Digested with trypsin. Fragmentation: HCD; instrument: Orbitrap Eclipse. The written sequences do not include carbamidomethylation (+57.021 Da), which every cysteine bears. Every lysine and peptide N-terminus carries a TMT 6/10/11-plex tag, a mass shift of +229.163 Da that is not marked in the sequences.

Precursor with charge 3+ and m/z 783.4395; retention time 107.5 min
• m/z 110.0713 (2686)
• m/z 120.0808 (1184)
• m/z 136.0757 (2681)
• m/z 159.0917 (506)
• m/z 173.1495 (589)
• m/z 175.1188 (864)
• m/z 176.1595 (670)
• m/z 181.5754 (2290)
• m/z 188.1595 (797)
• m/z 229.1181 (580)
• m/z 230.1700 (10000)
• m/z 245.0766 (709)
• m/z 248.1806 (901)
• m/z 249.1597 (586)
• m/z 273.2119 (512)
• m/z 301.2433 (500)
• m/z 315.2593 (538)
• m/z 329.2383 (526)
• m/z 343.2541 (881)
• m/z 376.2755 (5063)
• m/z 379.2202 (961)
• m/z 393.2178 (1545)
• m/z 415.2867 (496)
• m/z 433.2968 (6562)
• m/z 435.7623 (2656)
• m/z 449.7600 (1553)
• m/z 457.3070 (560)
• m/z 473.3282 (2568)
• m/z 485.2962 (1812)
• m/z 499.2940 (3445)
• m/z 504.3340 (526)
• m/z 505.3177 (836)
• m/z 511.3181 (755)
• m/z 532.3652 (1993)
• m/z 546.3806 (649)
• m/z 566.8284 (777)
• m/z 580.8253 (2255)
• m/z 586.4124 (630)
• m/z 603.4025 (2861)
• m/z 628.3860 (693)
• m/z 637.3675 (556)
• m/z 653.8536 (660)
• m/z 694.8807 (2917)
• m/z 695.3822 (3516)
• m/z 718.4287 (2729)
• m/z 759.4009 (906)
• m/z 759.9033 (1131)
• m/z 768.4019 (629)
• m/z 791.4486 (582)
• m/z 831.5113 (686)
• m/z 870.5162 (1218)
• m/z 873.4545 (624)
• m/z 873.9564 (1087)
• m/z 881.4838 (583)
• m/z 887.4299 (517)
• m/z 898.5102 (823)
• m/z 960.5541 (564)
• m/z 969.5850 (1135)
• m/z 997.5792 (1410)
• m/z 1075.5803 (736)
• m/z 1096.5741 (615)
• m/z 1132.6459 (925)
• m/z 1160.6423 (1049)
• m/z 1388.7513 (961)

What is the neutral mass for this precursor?
A neutral mass of 2347.297 Da follows from (m/z − 1.00728) × 3.

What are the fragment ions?
376.2755 = y1 +K; 433.2968 = y2 +G; 532.3652 = y3 +V; 603.4025 = y4 +A; 718.4287 = y5 +D; 831.5113 = y6 +I; 960.5541 = y7 +E; 1075.5803 = y8 +D; 457.3070 = b2 +AR; 393.2178 = b5²⁺ +APC; 898.5102 = b6 +I; 449.7600 = b6²⁺; 997.5792 = b7 +V; 499.2940 = b7²⁺; 1160.6423 = b8 +Y; 580.8253 = b8²⁺; 637.3675 = b9²⁺ +I; 1388.7513 = b10 +D; 694.8807 = b10²⁺; 759.4009 = b11²⁺ +E; 873.4545 = b13²⁺ +ID; 415.2867 = y2-H2O; 511.3181 = b3-NH3; 768.4019 = b5-NH3; 881.4838 = b6-NH3; 273.2119 = a1; 870.5162 = a6; 969.5850 = a7; 1132.6459 = a8; 229.1181 = int(ID); 245.0766 = int(DE); 136.0757 = imm Y; 230.1700 = whole tag; 695.3822 = b10²⁺ iso1; 759.9033 = b11²⁺ iso1; 873.9564 = b13²⁺ iso1

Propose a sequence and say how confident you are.
ARAPCIVYIDEIDAVGK (confident, 99%)

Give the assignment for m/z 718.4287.
The m/z 718.4287 peak is y5, meaning the last 5 residues (DAVGK), charge 1+.

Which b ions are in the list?
b2, b5, b6, b7, b8, b9, b10, b11 and b13.